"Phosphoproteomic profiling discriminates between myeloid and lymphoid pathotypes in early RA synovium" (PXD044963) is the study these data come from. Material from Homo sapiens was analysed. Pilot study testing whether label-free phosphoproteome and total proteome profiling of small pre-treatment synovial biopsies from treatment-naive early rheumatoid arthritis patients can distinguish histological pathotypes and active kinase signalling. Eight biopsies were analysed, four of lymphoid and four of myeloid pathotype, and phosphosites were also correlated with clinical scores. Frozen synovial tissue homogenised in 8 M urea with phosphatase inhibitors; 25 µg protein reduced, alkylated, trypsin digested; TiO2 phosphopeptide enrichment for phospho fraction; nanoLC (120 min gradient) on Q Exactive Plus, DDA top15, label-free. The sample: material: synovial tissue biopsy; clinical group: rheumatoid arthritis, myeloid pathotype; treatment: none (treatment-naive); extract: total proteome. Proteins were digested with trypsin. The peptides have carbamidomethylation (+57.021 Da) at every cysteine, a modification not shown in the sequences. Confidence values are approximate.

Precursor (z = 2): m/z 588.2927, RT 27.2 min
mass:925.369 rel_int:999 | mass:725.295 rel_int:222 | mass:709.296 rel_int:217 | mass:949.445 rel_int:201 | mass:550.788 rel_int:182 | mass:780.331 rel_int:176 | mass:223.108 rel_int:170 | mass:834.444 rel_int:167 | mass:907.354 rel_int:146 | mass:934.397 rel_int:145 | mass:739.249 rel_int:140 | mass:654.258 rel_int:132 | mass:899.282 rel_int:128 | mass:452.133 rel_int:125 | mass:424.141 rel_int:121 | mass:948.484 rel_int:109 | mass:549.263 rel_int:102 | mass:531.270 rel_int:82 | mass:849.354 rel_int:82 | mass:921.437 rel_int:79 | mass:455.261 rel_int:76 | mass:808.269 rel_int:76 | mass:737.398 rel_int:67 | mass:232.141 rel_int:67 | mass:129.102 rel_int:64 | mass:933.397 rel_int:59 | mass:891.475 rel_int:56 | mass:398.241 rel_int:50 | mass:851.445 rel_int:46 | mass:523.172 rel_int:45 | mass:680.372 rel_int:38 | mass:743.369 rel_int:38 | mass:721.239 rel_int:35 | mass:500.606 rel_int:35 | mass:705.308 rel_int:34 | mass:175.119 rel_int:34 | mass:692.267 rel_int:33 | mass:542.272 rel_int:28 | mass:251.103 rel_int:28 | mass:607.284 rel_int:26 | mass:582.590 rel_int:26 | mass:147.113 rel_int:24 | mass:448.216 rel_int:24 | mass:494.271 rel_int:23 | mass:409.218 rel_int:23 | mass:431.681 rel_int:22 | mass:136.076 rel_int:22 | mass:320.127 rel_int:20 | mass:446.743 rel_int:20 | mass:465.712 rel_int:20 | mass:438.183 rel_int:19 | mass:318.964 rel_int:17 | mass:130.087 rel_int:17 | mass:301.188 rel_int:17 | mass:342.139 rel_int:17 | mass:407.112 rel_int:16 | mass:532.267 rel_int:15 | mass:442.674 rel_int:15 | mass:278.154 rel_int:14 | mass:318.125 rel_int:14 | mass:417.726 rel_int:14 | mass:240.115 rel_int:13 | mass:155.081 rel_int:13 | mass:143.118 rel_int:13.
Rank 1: GGP(ox)GGPGPQGPPGK
Estimated confidence: weak, 40%
Observed mass: 1174.571 Da
Fragment ions:
mass:925.369 rel_int:999 ann:unassigned | mass:725.295 rel_int:222 ann:unassigned | mass:709.296 rel_int:217 ann:unassigned | mass:949.445 rel_int:201 ann:unassigned | mass:550.788 rel_int:182 ann:unassigned | mass:780.331 rel_int:176 ann:unassigned | mass:223.108 rel_int:170 ann:unassigned | mass:834.444 rel_int:167 ann:y9 | mass:907.354 rel_int:146 ann:unassigned | mass:934.397 rel_int:145 ann:unassigned | mass:739.249 rel_int:140 ann:unassigned | mass:654.258 rel_int:132 ann:unassigned | mass:899.282 rel_int:128 ann:unassigned | mass:452.133 rel_int:125 ann:unassigned | mass:424.141 rel_int:121 ann:unassigned | mass:948.484 rel_int:109 ann:y11 | mass:549.263 rel_int:102 ann:unassigned | mass:531.270 rel_int:82 ann:y12^2+ | mass:849.354 rel_int:82 ann:unassigned | mass:921.437 rel_int:79 ann:unassigned | mass:455.261 rel_int:76 ann:y5 | mass:808.269 rel_int:76 ann:unassigned | mass:737.398 rel_int:67 ann:y8 | mass:232.141 rel_int:67 ann:unassigned | mass:129.102 rel_int:64 ann:y1-H2O | mass:933.397 rel_int:59 ann:unassigned | mass:891.475 rel_int:56 ann:y10 | mass:398.241 rel_int:50 ann:y4 | mass:851.445 rel_int:46 ann:unassigned | mass:523.172 rel_int:45 ann:unassigned | mass:680.372 rel_int:38 ann:y7 | mass:743.369 rel_int:38 ann:unassigned | mass:721.239 rel_int:35 ann:unassigned | mass:500.606 rel_int:35 ann:unassigned | mass:705.308 rel_int:34 ann:unassigned | mass:175.119 rel_int:34 ann:unassigned | mass:692.267 rel_int:33 ann:unassigned | mass:542.272 rel_int:28 ann:unassigned | mass:251.103 rel_int:28 ann:unassigned | mass:607.284 rel_int:26 ann:unassigned | mass:582.590 rel_int:26 ann:unassigned | mass:147.113 rel_int:24 ann:y1 | mass:448.216 rel_int:24 ann:unassigned | mass:494.271 rel_int:23 ann:unassigned | mass:409.218 rel_int:23 ann:y9-NH3^2+ | mass:431.681 rel_int:22 ann:unassigned | mass:136.076 rel_int:22 ann:unassigned | mass:320.127 rel_int:20 ann:unassigned | mass:446.743 rel_int:20 ann:unassigned | mass:465.712 rel_int:20 ann:unassigned | mass:438.183 rel_int:19 ann:unassigned | mass:318.964 rel_int:17 ann:unassigned | mass:130.087 rel_int:17 ann:y1-NH3 | mass:301.188 rel_int:17 ann:y3 | mass:342.139 rel_int:17 ann:b5 | mass:407.112 rel_int:16 ann:unassigned | mass:532.267 rel_int:15 ann:unassigned | mass:442.674 rel_int:15 ann:unassigned | mass:278.154 rel_int:14 ann:unassigned | mass:318.125 rel_int:14 ann:unassigned | mass:417.726 rel_int:14 ann:y9^2+ | mass:240.115 rel_int:13 ann:unassigned | mass:155.081 rel_int:13 ann:unassigned | mass:143.118 rel_int:13 ann:unassigned.